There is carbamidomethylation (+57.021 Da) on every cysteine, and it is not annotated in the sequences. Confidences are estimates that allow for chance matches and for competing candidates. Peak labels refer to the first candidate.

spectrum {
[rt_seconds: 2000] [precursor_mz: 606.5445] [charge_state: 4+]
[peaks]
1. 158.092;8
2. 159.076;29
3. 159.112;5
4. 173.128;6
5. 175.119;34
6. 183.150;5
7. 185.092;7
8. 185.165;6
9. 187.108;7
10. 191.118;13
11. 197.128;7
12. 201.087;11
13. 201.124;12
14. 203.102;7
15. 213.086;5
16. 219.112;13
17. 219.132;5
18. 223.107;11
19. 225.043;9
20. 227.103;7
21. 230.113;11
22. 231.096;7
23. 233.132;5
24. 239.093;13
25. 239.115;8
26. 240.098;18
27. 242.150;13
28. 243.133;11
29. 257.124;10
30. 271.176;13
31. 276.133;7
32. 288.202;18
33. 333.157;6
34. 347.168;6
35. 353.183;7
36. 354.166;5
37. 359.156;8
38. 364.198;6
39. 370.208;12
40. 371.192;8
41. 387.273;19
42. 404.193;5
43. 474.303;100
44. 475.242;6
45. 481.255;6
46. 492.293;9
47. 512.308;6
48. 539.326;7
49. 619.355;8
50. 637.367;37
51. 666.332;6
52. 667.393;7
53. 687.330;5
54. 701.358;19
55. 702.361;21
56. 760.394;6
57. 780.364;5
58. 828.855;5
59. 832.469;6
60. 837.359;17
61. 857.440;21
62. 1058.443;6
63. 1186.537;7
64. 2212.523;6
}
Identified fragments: 175.119 -> y1, 288.202 -> y2, 387.273 -> y3, 474.303 -> y4, 637.367 -> y5, 159.076 -> b2, 230.113 -> b3, 359.156 -> b4, 837.359 -> b16²⁺, 158.092 -> y1-NH3, 271.176 -> y2-NH3, 619.355 -> y5-H2O, 159.112 -> internal SV-CO, 187.108 -> internal SV, 201.087 -> internal AE, 203.102 -> internal ET-CO, 213.086 -> internal ET-H2O, 227.103 -> internal PE, 231.096 -> internal ET
Rank 1: SAAEEKDKEGPETEGDLYSVIR, good
Modifications: none | Formula: C102H163N27O41 | Calculated mass: 2422.1500 Da | Precursor mass error: -0.4 ppm | Species: Madurella mycetomatis | Neutral mass: 2422.149 Da | Order not shown by the fragments: S1-A2, E5-D16

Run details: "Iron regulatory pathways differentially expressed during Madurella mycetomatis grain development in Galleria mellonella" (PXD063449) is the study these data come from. Organism: Madurella mycetomatis. Experimental condition: strain: MM55; material: mycelia; treatment: iron limitation; time: 7 days; medium: iron-deplete yeast nitrogen base with glucose and glutamine, pH 6.5; extract: SDS lysate, FASP tryptic digest. Protein digestion was performed with trypsin. Mass spectrometer: Q Exactive. Fragmentation method: HCD.